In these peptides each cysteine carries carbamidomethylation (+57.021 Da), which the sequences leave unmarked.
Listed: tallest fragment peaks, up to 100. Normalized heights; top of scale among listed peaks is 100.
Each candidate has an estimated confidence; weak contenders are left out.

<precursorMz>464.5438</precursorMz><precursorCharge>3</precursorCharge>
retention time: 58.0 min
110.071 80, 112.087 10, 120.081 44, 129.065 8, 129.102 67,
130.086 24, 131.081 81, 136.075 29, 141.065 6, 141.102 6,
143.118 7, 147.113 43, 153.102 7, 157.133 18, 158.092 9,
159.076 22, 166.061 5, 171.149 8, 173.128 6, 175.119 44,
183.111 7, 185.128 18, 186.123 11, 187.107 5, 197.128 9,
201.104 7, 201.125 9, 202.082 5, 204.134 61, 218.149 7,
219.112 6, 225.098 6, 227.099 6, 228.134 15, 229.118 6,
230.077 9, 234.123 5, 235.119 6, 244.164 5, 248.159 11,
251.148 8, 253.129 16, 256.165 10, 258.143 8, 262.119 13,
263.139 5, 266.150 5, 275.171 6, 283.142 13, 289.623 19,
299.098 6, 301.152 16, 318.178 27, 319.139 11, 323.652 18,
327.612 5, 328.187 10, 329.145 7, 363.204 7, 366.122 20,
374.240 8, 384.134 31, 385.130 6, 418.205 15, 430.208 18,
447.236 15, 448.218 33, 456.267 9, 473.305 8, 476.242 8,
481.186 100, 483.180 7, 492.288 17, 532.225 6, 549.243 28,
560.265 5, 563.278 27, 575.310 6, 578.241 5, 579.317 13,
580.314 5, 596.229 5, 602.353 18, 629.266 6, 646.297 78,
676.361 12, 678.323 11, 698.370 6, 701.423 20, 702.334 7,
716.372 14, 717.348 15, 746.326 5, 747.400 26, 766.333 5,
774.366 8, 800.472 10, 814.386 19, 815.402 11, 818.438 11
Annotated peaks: 175.119 y1 +R, 418.205 y3 +QD, 549.243 y4 +M, 646.297 y5 +P, 323.652 y5 2+, 814.386 y7 +PA, 384.134 b3 +HMD, 481.186 b4 +P, 578.241 b5 +P, 289.623 b5 2+, 746.326 b7 +PA, 158.092 y1-NH3, 629.266 y5-NH3, 366.122 b3-H2O, 329.145 b6-H2O 2+, 266.150 internal PPA, 363.204 internal PPPA, 110.071 imm(H), 112.087 imm(R-NH3)
Candidate: HMDPPPAPMQDR (0.99)
PTMs: none
Formula: C58H90N18O18S2
Calculated monoisotopic mass: 1390.6122 Da
Intensity explained: 31%
Bond coverage: 7 of 11
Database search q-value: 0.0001
Taxon: Mus musculus
Measured neutral mass: 1390.610 Da

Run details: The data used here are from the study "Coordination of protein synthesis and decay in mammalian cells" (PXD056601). Species of origin: Mus musculus. The protease here was trypsin. MS/MS on Orbitrap Exploris 480, fragmentation by HCD.